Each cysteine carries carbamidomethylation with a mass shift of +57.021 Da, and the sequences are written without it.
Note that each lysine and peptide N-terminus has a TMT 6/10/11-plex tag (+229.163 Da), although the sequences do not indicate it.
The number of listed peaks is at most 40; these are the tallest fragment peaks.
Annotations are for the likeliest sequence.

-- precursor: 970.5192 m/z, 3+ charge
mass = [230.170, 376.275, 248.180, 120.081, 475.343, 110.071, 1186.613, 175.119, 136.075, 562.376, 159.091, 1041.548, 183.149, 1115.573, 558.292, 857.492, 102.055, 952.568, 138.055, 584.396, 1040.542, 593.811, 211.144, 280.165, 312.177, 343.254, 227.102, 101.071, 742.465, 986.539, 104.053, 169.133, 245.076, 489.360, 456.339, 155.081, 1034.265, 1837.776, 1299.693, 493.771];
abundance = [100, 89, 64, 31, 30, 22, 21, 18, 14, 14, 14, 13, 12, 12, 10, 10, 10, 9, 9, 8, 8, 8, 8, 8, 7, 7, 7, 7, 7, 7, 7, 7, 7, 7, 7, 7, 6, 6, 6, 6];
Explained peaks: 230.170 is tag ion; 376.275 is y(1); 120.081 is imm F; 475.343 is y(2); 1186.613 is b(9); 562.376 is y(3); 1115.573 is b(8); 857.492 is b(6); 102.055 is imm E; 584.396 is b(3); 343.254 is b(1); 101.071 is imm Q; 742.465 is b(5); 986.539 is b(7); 456.339 is b(2); 1299.693 is b(10)
Likeliest peptide: LLQSADEEAISEFLDESLQSVK
Est. probability: 99%
Modified residues: only the fixed ones | Chemical formula: C122[13C]8H211N27[15N]2O45 | Calculated monoisotopic mass: 2908.5323 Da | Share of listed intensity explained: 56% | Backbone bonds with an ion: 12 of 21 | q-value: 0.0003 | Protein: Peptide chain release factor 1, mitochondrial (Mtrf1, Q8K126) | Taxon: Mus musculus

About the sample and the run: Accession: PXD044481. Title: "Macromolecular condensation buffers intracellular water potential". This one is from Mus musculus. Sample conditions: material: primary lung fibroblasts; tmt channels: control, hypoosmotic, hyperosmotic, low temperature, high temperature (duplicates) mixed in one run. Digestion was done with trypsin. Setup: Q Exactive, HCD.